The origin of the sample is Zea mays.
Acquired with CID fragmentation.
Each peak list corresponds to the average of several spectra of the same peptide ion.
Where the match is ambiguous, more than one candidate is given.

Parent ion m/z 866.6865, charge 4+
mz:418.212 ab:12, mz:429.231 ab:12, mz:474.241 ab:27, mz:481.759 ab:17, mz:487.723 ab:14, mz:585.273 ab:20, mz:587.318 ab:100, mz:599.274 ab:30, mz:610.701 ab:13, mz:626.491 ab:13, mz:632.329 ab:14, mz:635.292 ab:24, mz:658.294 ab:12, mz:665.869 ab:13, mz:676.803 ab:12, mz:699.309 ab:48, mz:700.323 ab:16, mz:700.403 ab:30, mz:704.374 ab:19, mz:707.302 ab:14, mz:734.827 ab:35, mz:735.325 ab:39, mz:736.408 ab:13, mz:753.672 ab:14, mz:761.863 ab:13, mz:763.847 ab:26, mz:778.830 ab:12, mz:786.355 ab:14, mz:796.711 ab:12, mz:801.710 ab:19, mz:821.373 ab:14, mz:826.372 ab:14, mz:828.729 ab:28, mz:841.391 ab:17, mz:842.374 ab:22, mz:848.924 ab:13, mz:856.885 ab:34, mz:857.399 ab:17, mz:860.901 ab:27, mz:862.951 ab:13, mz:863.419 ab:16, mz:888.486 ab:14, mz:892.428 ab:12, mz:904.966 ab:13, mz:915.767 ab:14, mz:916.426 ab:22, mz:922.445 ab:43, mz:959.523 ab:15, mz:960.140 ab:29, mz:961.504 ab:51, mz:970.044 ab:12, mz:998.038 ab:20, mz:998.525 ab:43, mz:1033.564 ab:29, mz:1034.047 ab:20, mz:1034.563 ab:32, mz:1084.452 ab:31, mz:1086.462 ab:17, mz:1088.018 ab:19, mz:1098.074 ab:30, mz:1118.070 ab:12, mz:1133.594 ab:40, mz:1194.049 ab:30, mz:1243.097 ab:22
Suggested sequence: YIDHGSPADQ[+0.9840]LAEAGLTPSHIAASVFNILGQNR
Estimated confidence: 70%
Alternative assignments: YIDHGSPADQLAEAGLTPSHIAASVFN[+0.9840]ILGQNR, 15%
Interpreted peaks (first sequence):
ion	m/z
y5	587.318
y8	961.504
y19^2 isotope	998.525
y22^2	1133.594
b14^2	735.325
b24-NH3^2	1194.049
y21^2	1098.074
y6	700.403
y28^3	960.140
y20^2	1033.564
y4	474.241
b15^2	763.847
b12^2	635.292
b25-H2O^2	1243.097
y19^2	998.038
b21^2	1088.018
b8	841.391